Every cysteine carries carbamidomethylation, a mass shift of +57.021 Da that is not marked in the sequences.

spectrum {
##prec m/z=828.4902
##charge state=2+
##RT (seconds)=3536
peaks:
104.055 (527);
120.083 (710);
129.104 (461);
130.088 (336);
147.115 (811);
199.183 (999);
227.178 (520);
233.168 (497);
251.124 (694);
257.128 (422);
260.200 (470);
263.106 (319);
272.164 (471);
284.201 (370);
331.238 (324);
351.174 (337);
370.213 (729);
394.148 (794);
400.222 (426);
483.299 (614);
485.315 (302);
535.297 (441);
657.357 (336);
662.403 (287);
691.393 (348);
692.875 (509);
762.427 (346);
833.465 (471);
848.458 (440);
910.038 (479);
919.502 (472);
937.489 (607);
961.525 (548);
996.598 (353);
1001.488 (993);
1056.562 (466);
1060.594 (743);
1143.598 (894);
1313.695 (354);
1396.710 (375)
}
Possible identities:
1. IIGAQIVQAAGVALGM(ox)K 99%
Calculated monoisotopic mass: 1654.9440 Da; Cleavages seen: 11 of 16; From protein: Pyruvate dehydrogenase E1 component subunit alpha (pdhA, A0AAW9K911); Location: 145-161; Protein's organism: Carnobacterium maltaromaticum; Neutral mass: 1654.966 Da; Specificity: one end was not made by the enzyme; Order not fixed by the main ion series: A4-Q5, G11-V12, A13-L14, G15-M16
Peak annotations:
* 104.06 = Imm-M
* 129.10 = y(1)-H2O
* 130.09 = y(1)-NH3
* 147.12 = y(1)
* 199.18 = a(2)
* 227.18 = b(2)
* 257.13 = internal-GAQ
* 284.20 = b(3)
* 351.17 = y(3)
* 370.21 = internal-IGAQ
* 483.30 = b(5)
* 535.30 = y(5)
* 691.39 = y(7)
* 762.43 = y(8)
* 833.47 = y(9)
* 961.53 = y(10)
* 996.60 = y(11)-CH4SO
* 1060.59 = y(11)

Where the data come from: Conditions of this sample: material: bacterial cells; medium: meat simulation medium; time: exponential growth phase. Enzyme used for proteolysis: trypsin. Spectra were acquired by HCD fragmentation; the instrument was Q Exactive HF-X.